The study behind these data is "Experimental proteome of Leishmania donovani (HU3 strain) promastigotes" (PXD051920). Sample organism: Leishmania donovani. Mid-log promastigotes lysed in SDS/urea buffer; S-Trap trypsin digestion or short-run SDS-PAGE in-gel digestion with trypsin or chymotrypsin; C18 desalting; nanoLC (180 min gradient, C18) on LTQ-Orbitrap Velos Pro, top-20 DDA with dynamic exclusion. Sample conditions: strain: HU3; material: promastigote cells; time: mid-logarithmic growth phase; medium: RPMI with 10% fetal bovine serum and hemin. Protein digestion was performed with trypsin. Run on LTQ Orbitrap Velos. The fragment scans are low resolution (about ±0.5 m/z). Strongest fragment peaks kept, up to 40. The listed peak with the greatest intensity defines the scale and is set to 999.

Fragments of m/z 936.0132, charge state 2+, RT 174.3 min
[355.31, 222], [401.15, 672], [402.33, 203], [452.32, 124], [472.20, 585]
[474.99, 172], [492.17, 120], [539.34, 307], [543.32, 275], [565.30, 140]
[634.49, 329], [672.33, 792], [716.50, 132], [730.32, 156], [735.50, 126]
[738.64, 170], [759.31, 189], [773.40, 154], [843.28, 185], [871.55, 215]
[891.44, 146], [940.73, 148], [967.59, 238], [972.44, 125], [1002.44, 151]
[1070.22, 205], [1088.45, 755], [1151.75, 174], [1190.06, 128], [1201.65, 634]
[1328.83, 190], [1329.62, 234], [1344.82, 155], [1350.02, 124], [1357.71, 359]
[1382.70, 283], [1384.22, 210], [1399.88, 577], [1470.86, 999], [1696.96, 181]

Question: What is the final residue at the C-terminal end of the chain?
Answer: R = arginine.

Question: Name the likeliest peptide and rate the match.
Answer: LSTVIGVLSDLTEAAPER (prob. 99%)

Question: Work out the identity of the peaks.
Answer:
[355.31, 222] unknown, [401.15, 672] y3+ or b4+, [402.33, 203] unknown, [452.32, 124] unknown, [472.20, 585] y4+
[474.99, 172] unknown, [492.17, 120] unknown, [539.34, 307] unknown, [543.32, 275] y5+, [565.30, 140] unknown
[634.49, 329] unknown, [672.33, 792] y6+, [716.50, 132] unknown, [730.32, 156] unknown, [735.50, 126] unknown
[738.64, 170] unknown, [759.31, 189] unknown, [773.40, 154] y7+, [843.28, 185] unknown, [871.55, 215] unknown
[891.44, 146] unknown, [940.73, 148] unknown, [967.59, 238] b10-H2O+, [972.44, 125] unknown, [1002.44, 151] unknown
[1070.22, 205] unknown, [1088.45, 755] y10+, [1151.75, 174] unknown, [1190.06, 128] unknown, [1201.65, 634] y11+
[1328.83, 190] b13+, [1329.62, 234] unknown, [1344.82, 155] unknown, [1350.02, 124] unknown, [1357.71, 359] y13+
[1382.70, 283] unknown, [1384.22, 210] unknown, [1399.88, 577] b14+, [1470.86, 999] y14+ or b15+, [1696.96, 181] b17+